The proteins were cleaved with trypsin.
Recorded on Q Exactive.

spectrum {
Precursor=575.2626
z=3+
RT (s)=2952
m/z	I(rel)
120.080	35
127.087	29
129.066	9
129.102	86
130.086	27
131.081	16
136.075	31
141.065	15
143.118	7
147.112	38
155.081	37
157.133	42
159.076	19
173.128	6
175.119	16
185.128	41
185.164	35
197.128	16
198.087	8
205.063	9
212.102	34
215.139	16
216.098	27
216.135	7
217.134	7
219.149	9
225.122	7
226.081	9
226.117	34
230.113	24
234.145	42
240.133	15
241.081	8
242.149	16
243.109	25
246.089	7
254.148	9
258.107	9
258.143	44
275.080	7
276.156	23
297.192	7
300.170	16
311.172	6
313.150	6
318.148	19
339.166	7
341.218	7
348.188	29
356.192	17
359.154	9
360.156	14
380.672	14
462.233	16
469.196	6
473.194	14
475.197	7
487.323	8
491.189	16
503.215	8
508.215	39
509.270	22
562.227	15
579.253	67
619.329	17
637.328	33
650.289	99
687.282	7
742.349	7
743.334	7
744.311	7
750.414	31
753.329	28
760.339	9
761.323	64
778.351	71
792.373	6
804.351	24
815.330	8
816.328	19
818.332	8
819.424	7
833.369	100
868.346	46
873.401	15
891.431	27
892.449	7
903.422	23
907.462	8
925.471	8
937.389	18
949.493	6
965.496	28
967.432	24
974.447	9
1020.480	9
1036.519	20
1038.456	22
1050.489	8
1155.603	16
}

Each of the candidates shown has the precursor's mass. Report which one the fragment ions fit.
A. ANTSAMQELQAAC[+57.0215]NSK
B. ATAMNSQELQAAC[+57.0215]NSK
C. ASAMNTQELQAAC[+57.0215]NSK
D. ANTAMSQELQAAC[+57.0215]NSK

C, that is, ASAMNTQELQAAC[+57.0215]NSK.

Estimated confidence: firm
Explained peaks:
ion	m/z
y1	147.112
y2	234.145
y3	348.188
y4	508.215
y5	579.253
y6	650.289
y7	778.351
y8	891.431
y9	1020.480
b2	159.076
b3	230.113
b5	475.197
y1-H2O	129.102
y1-NH3	130.086
y2-H2O	216.135
y4-NH3	491.189
y5-NH3	562.227
y7-H2O	760.339
y7-NH3	761.323
y7-H2O^2	380.672
b2-H2O	141.065
b3-H2O	212.102
b7-NH3	687.282
b8-H2O	815.330
b8-NH3	816.328
a2	131.081
TQE internal	359.154
NTQE internal	473.194